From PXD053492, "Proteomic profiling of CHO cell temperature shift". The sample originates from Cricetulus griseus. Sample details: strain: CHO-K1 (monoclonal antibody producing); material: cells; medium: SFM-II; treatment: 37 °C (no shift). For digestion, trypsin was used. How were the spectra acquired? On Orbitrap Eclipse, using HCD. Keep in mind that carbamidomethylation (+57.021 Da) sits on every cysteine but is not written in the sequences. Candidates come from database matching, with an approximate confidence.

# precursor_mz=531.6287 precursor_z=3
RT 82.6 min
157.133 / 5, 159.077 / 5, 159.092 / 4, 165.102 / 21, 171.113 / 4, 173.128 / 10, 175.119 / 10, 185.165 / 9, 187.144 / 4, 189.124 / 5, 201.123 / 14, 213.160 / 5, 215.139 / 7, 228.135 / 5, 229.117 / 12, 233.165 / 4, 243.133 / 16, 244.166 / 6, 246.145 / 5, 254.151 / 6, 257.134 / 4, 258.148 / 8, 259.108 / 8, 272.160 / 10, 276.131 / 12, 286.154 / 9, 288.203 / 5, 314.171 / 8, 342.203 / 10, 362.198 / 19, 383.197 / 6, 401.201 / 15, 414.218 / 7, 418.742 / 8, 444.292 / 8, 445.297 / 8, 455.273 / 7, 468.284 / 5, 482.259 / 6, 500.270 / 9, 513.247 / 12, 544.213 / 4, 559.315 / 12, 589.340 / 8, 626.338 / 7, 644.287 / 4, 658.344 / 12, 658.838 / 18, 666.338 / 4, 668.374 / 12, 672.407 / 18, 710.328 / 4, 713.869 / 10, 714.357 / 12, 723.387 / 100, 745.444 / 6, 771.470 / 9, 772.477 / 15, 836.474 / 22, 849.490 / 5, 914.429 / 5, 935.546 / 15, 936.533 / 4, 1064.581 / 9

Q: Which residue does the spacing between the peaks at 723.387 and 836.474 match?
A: The residue matching the gap of 113.087 is leucine or isoleucine (L/I), residue mass 113.084.

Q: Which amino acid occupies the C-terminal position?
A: Arginine, symbol R.

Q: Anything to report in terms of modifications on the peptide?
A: Nope.

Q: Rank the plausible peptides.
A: SGISALEVLPLHNSR (prob. 0.99)

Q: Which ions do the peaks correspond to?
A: y1 (175.119), internal ISA-H2O (254.151), y4(2+) (257.134), b3 (258.148), internal ISA (272.160), internal ALE (314.171), internal LEV (342.203), y6(2+) (362.198), internal SALE (401.201), y7(2+) (418.742), y8(2+) (468.284), y4 (513.247), y10(2+) (589.340), y5 (626.338), b7 (658.344), y12(2+) (668.374), y6 (723.387), y7 (836.474), y8 (935.546), y9 (1064.581)

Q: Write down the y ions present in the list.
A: y1, y4, y5, y6, y7, y8, y9, y10 and y12.

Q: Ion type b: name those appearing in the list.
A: b3 and b7.

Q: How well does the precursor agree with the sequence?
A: The calculated m/z comes out at 531.6300, for an error of -2.5 ppm.

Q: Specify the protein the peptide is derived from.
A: Inter-alpha-trypsin inhibitor heavy chain H5 isoform X2 (Itih5, A0A8C2LCJ3), residues 195 to 209 (other genes whose proteins hold it: 1).